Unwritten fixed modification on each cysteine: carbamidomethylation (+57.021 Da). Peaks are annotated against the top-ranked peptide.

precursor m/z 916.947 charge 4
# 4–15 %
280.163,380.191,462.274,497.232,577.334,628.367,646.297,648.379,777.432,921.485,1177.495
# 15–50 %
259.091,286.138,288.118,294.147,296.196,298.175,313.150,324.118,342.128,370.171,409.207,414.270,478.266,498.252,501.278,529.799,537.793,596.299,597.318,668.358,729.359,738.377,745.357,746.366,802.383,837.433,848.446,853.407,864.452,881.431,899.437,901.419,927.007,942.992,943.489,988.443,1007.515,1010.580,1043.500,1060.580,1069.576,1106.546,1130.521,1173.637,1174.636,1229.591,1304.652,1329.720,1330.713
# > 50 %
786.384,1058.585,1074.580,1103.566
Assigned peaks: internal PLS-H2O = 280.163, b3 = 286.138, internal SEA = 288.118, y2 = 294.147, internal PVV = 296.196, internal PLS = 298.175, internal PNT = 313.150, y4-CH4SO = 414.270, y4 = 478.266, b5 = 497.232, internal PLSEA = 498.252, y10^2 = 537.793, y5 = 577.334, internal PLSEAV = 597.318, y6 = 648.379, y8 = 864.452, b9-H2O = 881.431, b9 = 899.437, y10-CH4SO = 1010.580, b20-NH3^2 = 1043.500, y10 = 1074.580, y12 = 1304.652
Best match: GLDPNTTTVMACMSKPVVSIEETEPLSEAVALM(ox)K - highly likely, 90%
Monoisotopic mass: 3663.7756 Da
Taxon: Nitrospira moscoviensis
Neutral mass: 3663.759 Da
Residues the ladder does not order: G1-D3, P4-N5, T6-V9, M10-E22, T23-E24, P25-L26, S27-E28, A31-L32, M33-K34

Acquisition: Taxonomy: Nitrospira moscoviensis. Recorded for this sample: run type: fraction series; strain: M-1; genome: NZ_CP011801.1; material: cells; medium: NOB mineral salts medium with nitrite; setting: membrane bioreactor, steady state; extract: soluble protein fraction, high pH reversed-phase fractionated; fraction: high pH fraction 6. The protein sample was treated with trypsin for digestion. Run on Q Exactive.